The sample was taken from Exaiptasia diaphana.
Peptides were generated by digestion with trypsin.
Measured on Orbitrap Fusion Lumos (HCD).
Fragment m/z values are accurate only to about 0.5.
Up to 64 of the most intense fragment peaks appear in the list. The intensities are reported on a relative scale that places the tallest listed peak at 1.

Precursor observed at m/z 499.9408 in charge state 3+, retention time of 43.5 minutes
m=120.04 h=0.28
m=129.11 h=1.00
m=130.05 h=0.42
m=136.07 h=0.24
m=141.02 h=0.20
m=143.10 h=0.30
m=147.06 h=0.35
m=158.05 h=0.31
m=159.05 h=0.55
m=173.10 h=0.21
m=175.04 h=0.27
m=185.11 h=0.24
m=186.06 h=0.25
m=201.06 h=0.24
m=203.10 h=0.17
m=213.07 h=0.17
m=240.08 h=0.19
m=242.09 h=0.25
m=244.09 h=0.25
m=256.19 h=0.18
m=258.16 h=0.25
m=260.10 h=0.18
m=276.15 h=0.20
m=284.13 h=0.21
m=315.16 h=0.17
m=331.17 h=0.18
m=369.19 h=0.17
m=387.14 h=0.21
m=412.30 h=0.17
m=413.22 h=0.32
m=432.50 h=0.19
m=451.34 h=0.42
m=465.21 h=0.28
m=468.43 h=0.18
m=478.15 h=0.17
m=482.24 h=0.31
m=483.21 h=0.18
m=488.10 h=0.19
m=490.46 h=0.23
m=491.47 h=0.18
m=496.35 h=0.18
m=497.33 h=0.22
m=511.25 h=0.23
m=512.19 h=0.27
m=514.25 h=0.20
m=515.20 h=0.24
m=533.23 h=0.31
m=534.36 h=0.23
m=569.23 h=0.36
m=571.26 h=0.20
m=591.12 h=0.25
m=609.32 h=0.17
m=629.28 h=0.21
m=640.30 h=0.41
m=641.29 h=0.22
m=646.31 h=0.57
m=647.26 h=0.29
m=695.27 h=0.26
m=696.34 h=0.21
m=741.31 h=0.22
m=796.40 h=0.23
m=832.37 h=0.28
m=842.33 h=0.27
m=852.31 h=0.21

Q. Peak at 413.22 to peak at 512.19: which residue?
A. The two peaks differ by 98.97; this matches valine (V), residue mass 99.07.

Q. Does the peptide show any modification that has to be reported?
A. No, none to report.

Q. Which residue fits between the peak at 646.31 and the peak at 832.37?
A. The match is tryptophan (W): gap 186.06, residue mass 186.08.

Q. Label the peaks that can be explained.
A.
y1	147.06
y2	276.15
y4	533.23
y5	646.31
y6	832.37
y7^2+	465.21
b3^2+	158.05
b4	413.22
b5	512.19
b6	569.23
y1-18	129.11
y3-17	387.14
y4-18	515.20
y5-17	629.28
Imm-W	159.05
y5 isotope	647.26

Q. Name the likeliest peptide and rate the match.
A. KANVVGPWIEQEK
Conf.: 99%

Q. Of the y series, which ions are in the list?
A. y1, y2, y4, y5, y6 and y7.

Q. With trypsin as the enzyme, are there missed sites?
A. Total missed: 1 (after K1).

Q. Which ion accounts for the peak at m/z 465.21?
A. The peak at m/z 465.21 belongs to y7^2+, i.e. the last 7 residues (PWIEQEK), charge 2+.

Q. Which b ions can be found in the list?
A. b3, b4, b5 and b6.